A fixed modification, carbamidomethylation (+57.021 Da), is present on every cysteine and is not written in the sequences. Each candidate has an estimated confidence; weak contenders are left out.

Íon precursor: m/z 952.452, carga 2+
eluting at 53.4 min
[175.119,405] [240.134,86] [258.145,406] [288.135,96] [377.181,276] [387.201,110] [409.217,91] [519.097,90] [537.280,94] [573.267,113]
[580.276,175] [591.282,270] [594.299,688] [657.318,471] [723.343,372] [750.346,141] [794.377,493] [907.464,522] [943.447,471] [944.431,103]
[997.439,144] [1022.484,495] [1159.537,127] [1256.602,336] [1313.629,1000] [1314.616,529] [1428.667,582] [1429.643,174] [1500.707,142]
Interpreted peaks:
1313.629 y12
594.299 y5
1428.667 y13
907.464 y8
1022.484 y9
794.377 y7
943.447 precursor-H2O²⁺
657.318 y12²⁺
258.145 b3
175.119 y1
723.343 y6
1256.602 y11
377.181 int GTFA
591.282 b6
580.276 y10²⁺
997.439 b10
750.346 y14²⁺
1159.537 y10
573.267 b6-H2O
387.201 b4-H2O
537.280 y4
409.217 y3
240.134 b3-H2O
Potential peptides:
1) VGTFADGPHDLAEGQSFR | almost certain
Formula: C83H122N24O28
Monoisotopic mass: 1902.8860 Da
Intensity explained: 87%
Cleavages seen: 14 of 17
Organism: Paracoccus denitrificans
Measured neutral mass: 1902.889 Da

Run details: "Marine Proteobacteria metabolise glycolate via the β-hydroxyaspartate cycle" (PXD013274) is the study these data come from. The sample analysed here came from Paracoccus denitrificans PD1222. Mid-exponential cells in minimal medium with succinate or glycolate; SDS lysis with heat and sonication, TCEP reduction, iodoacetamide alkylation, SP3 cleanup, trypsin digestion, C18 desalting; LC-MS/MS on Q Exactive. The protease used was trypsin. Measurements were performed with Q Exactive as the instrument.